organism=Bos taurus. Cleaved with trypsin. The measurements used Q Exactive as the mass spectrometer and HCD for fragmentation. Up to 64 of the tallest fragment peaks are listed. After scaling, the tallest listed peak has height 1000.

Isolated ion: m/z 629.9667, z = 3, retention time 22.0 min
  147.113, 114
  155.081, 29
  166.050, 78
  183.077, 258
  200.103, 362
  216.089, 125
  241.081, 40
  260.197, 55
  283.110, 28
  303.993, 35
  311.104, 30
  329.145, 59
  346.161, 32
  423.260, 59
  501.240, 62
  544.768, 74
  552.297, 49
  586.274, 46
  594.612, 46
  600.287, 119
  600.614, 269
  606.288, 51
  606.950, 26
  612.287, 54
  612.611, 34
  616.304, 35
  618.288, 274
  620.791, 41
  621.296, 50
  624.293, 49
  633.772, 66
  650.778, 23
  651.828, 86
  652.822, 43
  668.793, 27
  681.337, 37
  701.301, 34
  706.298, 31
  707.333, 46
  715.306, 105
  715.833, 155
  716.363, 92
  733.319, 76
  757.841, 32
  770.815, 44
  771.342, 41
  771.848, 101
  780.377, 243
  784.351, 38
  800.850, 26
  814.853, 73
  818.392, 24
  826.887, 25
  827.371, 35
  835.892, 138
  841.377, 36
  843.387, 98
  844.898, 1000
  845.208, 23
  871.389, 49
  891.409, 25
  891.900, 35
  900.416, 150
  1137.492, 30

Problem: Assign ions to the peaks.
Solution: 844.898 [y(13)++], 200.103 [b(2)], 183.077 [b(2)-NH3], 780.377 [y(12)++], 900.416 [y(14)-NH3++], 835.892 [y(13)-H2O++], 147.113 [y(1)], 651.828 [y(10)++], 733.319 [b(12)++], 814.853 [b(13)++], 423.260 [y(3)], 329.145 [b(3)], 260.197 [y(2)], 606.288 [y(14)+++], 871.389 [b(14)++], 552.297 [y(4)], 624.293 [p-NH3+++], 707.333 [y(11)-NH3++], 681.337 [y(5)], 616.304 [y(9)++], 668.793 [b(11)++], 818.392 [y(6)]

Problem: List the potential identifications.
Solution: AQEEQAQREHEEYLK
Posterior probability: 99%